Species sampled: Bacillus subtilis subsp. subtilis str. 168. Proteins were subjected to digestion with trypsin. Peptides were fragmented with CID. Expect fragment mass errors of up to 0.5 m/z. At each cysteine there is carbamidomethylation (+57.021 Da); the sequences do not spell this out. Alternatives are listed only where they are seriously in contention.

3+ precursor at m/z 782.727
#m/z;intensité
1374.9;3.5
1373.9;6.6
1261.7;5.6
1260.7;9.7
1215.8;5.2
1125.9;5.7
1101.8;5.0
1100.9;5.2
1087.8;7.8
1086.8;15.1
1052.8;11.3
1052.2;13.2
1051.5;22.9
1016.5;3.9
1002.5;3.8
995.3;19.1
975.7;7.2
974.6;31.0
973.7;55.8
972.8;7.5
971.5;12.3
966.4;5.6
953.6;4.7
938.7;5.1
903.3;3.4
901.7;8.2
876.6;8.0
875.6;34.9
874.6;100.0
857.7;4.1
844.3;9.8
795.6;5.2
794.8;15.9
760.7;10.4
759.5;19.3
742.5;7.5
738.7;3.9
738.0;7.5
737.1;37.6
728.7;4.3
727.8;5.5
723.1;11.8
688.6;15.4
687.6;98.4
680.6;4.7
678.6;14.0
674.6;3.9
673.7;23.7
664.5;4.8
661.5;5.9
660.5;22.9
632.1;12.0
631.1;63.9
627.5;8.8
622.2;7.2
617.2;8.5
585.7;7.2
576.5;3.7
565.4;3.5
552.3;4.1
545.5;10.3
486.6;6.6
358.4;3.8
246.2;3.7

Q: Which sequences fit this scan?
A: PFLLRDGGDCELVDVDEGIVK
Estimated probability: 99%

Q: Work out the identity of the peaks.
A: {"y2": 246.2, "b3": 358.4, "b9^2": 486.6, "y5": 545.5, "b5": 627.5, "b11^2": 631.1, "y6": 660.5, "y6+i": 661.5, "b12-18^2": 678.6, "b12^2": 687.6, "b13^2": 737.1, "y7": 759.5, "y7+i": 760.7, "b14^2": 794.8, "b15^2": 844.3, "y8": 874.6, "y8+i": 875.6, "b16^2": 901.7, "y17^2": 938.7, "b9-18": 953.6, "b9": 971.5, "y9": 973.7, "y9+i": 974.6, "y18^2": 995.3, "y10": 1086.8, "y10+i": 1087.8, "b20^2": 1100.9, "y11": 1215.8, "b11": 1260.7, "b11+i": 1261.7}